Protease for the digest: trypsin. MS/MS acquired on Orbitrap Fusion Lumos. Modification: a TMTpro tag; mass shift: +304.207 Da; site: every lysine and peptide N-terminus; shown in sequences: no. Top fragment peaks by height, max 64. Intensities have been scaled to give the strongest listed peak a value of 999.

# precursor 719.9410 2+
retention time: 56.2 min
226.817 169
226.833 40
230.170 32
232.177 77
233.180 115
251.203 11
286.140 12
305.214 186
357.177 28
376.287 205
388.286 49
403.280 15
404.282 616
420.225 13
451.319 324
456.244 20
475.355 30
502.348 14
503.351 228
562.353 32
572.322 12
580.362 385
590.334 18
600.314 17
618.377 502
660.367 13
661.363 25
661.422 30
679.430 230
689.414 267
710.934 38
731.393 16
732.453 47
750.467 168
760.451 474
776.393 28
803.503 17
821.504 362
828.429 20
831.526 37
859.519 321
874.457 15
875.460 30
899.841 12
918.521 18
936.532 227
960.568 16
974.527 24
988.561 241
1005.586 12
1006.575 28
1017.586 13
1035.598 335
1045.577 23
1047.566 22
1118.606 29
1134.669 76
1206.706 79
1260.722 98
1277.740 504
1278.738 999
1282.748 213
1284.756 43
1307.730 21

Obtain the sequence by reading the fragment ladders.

Precursor m/z = 719.9410, charge = 2+, neutral mass = 1437.867 Da.

y ions in order from the C-terminus, measured from water plus a proton (19.018):
y1 451.319: +432.301 = K(+304.21)
y2 580.362: +129.043 = E
y3 679.430: +99.068 = V
y4 750.467: +71.037 = A
y5 821.504: +71.037 = A
y6 936.532: +115.028 = D
y7 1035.598: +99.066 = V
Step from the last y ion to MH+: 403.28 = V with the terminal +304.21

Stepping through the b ions from the N-terminus, beginning from a proton (1.007):
b1 404.282: +403.275 = V with the terminal +304.21
b2 503.351: +99.069 = V
b3 618.377: +115.026 = D
b4 689.414: +71.037 = A
b5 760.451: +71.037 = A
b6 859.519: +99.068 = V
b7 988.561: +129.042 = E
What is left from the last b ion to MH+ less water: 432.30 = K(+304.21)

Spectrum assigned to VVDAAVEK (calc. 1437.869 Da).

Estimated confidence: near certain
Fragment ions: 286.140 -> internal VDA; 305.214 -> cleaved tag; 357.177 -> internal VDAA; 376.287 -> a1; 404.282 -> b1; 451.319 -> y1; 475.355 -> a2; 503.351 -> b2; 562.353 -> y2-H2O; 580.362 -> y2; 618.377 -> b3; 661.422 -> y3-H2O; 679.430 -> y3; 689.414 -> b4; 710.934 -> p-H2O^2; 732.453 -> y4-H2O; 750.467 -> y4; 760.451 -> b5; 821.504 -> y5; 831.526 -> a6; 859.519 -> b6; 918.521 -> y6-H2O; 936.532 -> y6; 960.568 -> a7; 988.561 -> b7; 1017.586 -> y7-H2O; 1035.598 -> y7